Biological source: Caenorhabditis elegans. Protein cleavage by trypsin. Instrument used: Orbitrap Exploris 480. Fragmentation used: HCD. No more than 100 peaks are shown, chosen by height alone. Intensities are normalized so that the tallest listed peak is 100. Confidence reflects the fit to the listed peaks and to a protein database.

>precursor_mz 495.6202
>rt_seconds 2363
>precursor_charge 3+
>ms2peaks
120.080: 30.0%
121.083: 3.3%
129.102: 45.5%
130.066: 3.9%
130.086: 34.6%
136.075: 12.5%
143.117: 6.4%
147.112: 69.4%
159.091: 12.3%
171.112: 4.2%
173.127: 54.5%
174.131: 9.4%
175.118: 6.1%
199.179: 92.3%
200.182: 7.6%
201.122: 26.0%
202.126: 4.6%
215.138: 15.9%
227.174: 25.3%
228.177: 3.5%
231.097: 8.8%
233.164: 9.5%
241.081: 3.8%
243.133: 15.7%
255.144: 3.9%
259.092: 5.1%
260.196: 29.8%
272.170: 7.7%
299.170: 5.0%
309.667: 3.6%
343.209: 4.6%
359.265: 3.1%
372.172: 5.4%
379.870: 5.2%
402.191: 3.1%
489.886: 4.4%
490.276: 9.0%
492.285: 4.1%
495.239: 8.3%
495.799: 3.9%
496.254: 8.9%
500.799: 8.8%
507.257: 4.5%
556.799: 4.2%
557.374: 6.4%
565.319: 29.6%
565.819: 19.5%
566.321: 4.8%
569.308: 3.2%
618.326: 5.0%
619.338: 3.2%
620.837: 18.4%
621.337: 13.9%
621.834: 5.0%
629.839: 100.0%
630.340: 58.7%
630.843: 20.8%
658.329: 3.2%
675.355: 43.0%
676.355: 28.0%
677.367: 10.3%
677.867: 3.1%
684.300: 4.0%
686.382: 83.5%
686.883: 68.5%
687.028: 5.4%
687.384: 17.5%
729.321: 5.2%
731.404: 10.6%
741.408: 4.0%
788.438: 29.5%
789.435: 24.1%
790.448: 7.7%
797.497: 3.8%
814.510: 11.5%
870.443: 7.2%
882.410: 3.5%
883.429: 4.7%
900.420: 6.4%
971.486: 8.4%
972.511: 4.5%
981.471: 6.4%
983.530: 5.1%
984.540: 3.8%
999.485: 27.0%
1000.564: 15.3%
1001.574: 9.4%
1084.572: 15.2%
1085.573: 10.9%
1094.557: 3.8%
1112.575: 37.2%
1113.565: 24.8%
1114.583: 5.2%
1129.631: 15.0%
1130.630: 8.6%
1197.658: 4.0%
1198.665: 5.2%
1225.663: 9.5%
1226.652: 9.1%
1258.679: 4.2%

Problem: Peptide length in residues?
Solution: The peptide has 12 residues.

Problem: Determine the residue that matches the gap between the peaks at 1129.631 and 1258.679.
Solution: The spacing comes out at 129.048. That corresponds to glutamate (E), residue mass 129.043.

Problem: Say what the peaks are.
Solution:
- y1-H2O, 129.102
- y1-NH3, 130.086
- y1, 147.112
- imm W, 159.091
- int TV-CO, 173.127
- int TV-CO+i, 174.131
- a2, 199.179
- a2+i, 200.182
- int TV, 201.122
- int TV+i, 202.126
- int LE-CO, 215.138
- b2, 227.174
- b2+i, 228.177
- int EE-CO, 231.097
- int EE-H2O, 241.081
- int LE, 243.133
- int EE, 259.092
- y2, 260.196
- y3, 359.265
- int LEE, 372.172
- y8-NH3^2, 492.285
- y8^2, 500.799
- y9^2, 565.319
- y9^2+i, 565.819
- y9^2+2i, 566.321
- y10-H2O^2, 620.837
- y10-H2O^2+i, 621.337
- y10-H2O^2+2i, 621.834
- y10^2, 629.839
- y10^2+i, 630.340
- y10^2+2i, 630.843
- y11^2, 686.382
- y11^2+i, 686.883
- y11^2+2i, 687.384
- y7, 814.510
- y9, 1129.631
- y9+i, 1130.630
- a10, 1197.658
- a10+i, 1198.665
- b10, 1225.663
- y10, 1258.679

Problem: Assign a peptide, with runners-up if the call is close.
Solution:
1. ILEEWTRPTVIK (99%)

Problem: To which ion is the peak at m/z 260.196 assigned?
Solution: m/z: 260.196 | Ion: y2 | Description: the last 2 residues (IK), charge 1+

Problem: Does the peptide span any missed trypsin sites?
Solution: No missed sites.